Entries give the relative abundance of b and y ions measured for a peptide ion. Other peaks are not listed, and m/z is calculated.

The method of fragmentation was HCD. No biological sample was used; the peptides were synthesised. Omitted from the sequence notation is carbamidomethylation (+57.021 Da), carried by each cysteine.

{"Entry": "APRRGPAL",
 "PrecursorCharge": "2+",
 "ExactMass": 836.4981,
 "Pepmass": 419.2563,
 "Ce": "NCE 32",
 "mass": [132.1019, 169.0972, 203.1390, 241.1533, 269.6641, 300.1918, 318.1904, 325.1983, 335.2114, 353.7090, 357.2133, 383.7378, 481.2994, 513.3143, 538.3209, 669.4155],
 "intensity": [100, 44, 13, 51, 45, 33, 17, 17, 22, 81, 16, 68, 13, 53, 12, 13],
 "annotation": ["y1+", "b2+", "y2+", "b4++", "b5++", "y3+", "b6++", "b3+", "y6++", "b7++", "y4+", "y7++", "b4+", "y5+", "b5+", "y6+"]}

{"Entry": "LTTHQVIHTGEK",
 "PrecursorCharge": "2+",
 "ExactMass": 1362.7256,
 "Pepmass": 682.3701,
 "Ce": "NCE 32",
 "mass": [147.1128, 215.1390, 333.1768, 434.2245, 524.7803, 571.2834, 575.3042, 581.3042, 625.8280, 680.3726, 684.3675, 783.4359, 793.4567, 911.4945, 1048.5535, 1149.6011],
 "intensity": [14, 10, 16, 55, 100, 46, 84, 33, 44, 40, 45, 43, 15, 79, 40, 14],
 "annotation": ["y1+", "b2+", "y3+", "y4+", "y9++", "y5+", "y10++", "b5+", "y11++", "b6+", "y6+", "y7+", "b7+", "y8+", "y9+", "y10+"]}

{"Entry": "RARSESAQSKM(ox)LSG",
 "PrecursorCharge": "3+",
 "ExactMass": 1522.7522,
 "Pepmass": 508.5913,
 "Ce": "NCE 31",
 "mass": [163.0713, 192.6269, 236.1430, 276.1554, 300.6642, 344.1803, 379.6988, 423.1908, 443.7281, 551.2858, 551.2916, 600.3212, 624.8093, 681.3513],
 "intensity": [12, 1, 1, 7, 5, 1, 2, 2, 8, 100, 100, 1, 16, 4],
 "annotation": ["y2+", "b3++", "b4++", "y3+", "b5++", "b6++", "b7++", "y4+", "b8++", "y5+", "b10++", "b5+", "b11++", "b12++"]}

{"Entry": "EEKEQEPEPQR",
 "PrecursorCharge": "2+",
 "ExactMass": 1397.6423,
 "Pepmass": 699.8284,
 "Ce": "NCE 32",
 "mass": [175.1190, 259.0925, 303.1775, 387.1874, 400.2303, 516.2300, 529.2729, 570.7858, 626.3256, 635.3071, 644.2886, 755.3682, 773.3312, 870.3840, 883.4268, 999.4266, 1012.4694, 1140.5643, 1224.5378],
 "intensity": [8, 3, 1, 4, 39, 13, 4, 48, 100, 14, 7, 31, 12, 1, 43, 4, 51, 8, 1],
 "annotation": ["y1+", "b2+", "y2+", "b3+", "y3+", "b4+", "y4+", "y9++", "y5+", "y10++", "b5+", "y6+", "b6+", "b7+", "y7+", "b8+", "y8+", "y9+", "b10+"]}

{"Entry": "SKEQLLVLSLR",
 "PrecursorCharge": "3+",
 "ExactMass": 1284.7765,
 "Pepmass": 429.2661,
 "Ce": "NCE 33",
 "mass": [175.1190, 216.1343, 237.1214, 244.6632, 288.2030, 293.6634, 345.1768, 350.2054, 375.2350, 473.2354, 488.3191, 586.3195, 587.3875, 699.4036, 798.4720],
 "intensity": [17, 7, 1, 3, 6, 2, 4, 1, 51, 15, 100, 33, 84, 15, 5],
 "annotation": ["y1+", "b2+", "b4++", "y4++", "y2+", "b5++", "b3+", "b6++", "y3+", "b4+", "y4+", "b5+", "y5+", "b6+", "b7+"]}

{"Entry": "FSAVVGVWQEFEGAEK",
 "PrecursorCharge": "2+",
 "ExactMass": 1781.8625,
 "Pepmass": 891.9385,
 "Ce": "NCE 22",
 "mass": [147.1128, 235.1077, 276.1554, 306.1448, 347.1925, 404.2140, 405.2133, 504.2816, 561.3031, 660.3715, 680.3250, 689.8355, 739.3698, 774.8883, 809.3676, 846.4509, 937.4261, 974.5094, 1103.5520, 1123.5055, 1222.5739, 1250.6205, 1279.5953, 1378.6637, 1379.6631, 1477.7322, 1548.7693],
 "intensity": [5, 3, 6, 23, 3, 17, 72, 42, 29, 31, 9, 12, 9, 4, 16, 8, 25, 6, 4, 78, 17, 2, 100, 44, 46, 5, 2],
 "annotation": ["y1+", "b2+", "y2+", "b3+", "y3+", "y4+", "b4+", "b5+", "b6+", "b7+", "y6+", "y12++", "y13++", "y14++", "y7+", "b8+", "y8+", "b9+", "b10+", "y9+", "y10+", "b11+", "y11+", "y12+", "b12+", "y13+", "y14+"]}

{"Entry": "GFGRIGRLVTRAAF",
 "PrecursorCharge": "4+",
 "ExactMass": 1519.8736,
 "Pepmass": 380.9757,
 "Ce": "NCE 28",
 "mass": [166.0863, 205.0972, 237.1234, 405.2474, 420.5947, 428.9264, 429.2589, 439.6018, 452.6055, 488.6246, 495.7958, 552.3378, 565.3093, 664.3777, 777.4617],
 "intensity": [7, 1, 1, 2, 1, 1, 1, 100, 2, 17, 2, 3, 2, 1, 1],
 "annotation": ["y1+", "b2+", "y2+", "b11+++", "y11+++", "b12+++", "b8++", "y12+++", "b13+++", "y13+++", "y9++", "y10++", "y5+", "y6+", "y7+"]}

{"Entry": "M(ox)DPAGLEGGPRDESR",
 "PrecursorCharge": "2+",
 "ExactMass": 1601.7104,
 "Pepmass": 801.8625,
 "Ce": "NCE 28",
 "mass": [175.1190, 262.1510, 263.0696, 391.1936, 431.1595, 437.2123, 506.2205, 558.2756, 586.7864, 601.2650, 662.3217, 670.8313, 728.3448, 730.3076, 816.3959, 873.4173, 1097.5044, 1212.5314, 1341.5740, 1428.6060],
 "intensity": [1, 6, 1, 4, 1, 2, 1, 1, 1, 1, 3, 100, 1, 1, 1, 1, 1, 1, 2, 1],
 "annotation": ["y1+", "y2+", "b2+", "y3+", "b4+", "y8++", "y4+", "y10++", "y11++", "b6+", "y5+", "y13++", "y14++", "b7+", "y7+", "y8+", "b11+", "b12+", "b13+", "b14+"]}

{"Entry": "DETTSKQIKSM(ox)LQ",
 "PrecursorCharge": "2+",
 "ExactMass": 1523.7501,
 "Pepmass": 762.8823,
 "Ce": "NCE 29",
 "mass": [147.0764, 245.0768, 260.1605, 346.1245, 407.1959, 447.1722, 494.2279, 496.2839, 534.2042, 539.7999, 559.7880, 590.3237, 622.3229, 633.3057, 640.8476, 662.2991, 689.8478, 705.3689, 735.4069, 790.3577, 863.4655, 903.4418, 991.5605, 1031.5367, 1078.5925, 1118.5688, 1179.6401, 1265.6042, 1280.6879, 1378.6882],
 "intensity": [76, 100, 96, 46, 20, 12, 33, 10, 15, 19, 12, 39, 82, 42, 82, 14, 63, 44, 48, 61, 50, 99, 31, 30, 31, 9, 15, 11, 6, 6],
 "annotation": ["y1+", "b2+", "y2+", "b3+", "y3+", "b4+", "y4+", "y8++", "b5+", "y9++", "b10++", "y10++", "y5+", "b11++", "y11++", "b6+", "b12++", "y12++", "y6+", "b7+", "y7+", "b8+", "y8+", "b9+", "y9+", "b10+", "y10+", "b11+", "y11+", "b12+"]}